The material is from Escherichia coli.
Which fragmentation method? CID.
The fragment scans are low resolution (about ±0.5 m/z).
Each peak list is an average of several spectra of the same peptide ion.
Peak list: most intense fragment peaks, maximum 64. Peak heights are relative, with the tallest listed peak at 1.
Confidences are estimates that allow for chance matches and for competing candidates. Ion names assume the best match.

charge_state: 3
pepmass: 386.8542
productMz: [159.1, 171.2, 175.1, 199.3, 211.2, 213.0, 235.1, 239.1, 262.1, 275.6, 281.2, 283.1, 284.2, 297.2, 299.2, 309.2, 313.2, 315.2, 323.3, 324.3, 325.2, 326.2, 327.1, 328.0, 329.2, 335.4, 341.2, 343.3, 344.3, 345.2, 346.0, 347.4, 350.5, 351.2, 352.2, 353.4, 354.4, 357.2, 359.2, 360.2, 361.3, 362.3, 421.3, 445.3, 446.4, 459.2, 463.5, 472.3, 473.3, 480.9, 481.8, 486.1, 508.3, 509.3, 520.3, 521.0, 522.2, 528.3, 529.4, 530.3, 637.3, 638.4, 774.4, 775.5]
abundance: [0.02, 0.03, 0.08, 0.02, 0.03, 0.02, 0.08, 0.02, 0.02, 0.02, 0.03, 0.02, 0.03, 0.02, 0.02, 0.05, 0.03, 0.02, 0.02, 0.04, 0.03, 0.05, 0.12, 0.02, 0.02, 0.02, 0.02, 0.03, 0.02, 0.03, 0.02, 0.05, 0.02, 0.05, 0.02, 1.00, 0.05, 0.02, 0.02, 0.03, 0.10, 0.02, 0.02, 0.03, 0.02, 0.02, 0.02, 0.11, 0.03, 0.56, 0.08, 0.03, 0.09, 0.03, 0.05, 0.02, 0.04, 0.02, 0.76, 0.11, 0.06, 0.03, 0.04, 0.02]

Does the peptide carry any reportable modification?
No reportable modification.

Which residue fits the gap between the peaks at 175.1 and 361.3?
The distance between the peaks is 186.2, which fits the residue mass of tryptophan (W), 186.1.

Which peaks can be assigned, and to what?
mz,ion
175.1,y1 +R
361.3,y2 +W
508.3,y3 +F
637.3,y4 +E
774.4,y5 +H
480.9,y6++ +W
529.4,y7++ +P
353.4,y7+++
522.2,b4
326.2,b5++ +E
171.2,a2
362.3,y2 iso1
509.3,y3 iso1
638.4,y4 iso1
775.5,y5 iso1

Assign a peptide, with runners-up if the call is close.
TPWHEFWR
Chance of being right: 99%

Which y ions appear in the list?
y1, y2, y3, y4, y5, y6 and y7.

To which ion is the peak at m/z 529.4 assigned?
m/z 529.4: y7++, the last 7 residues (PWHEFWR), charge 2+.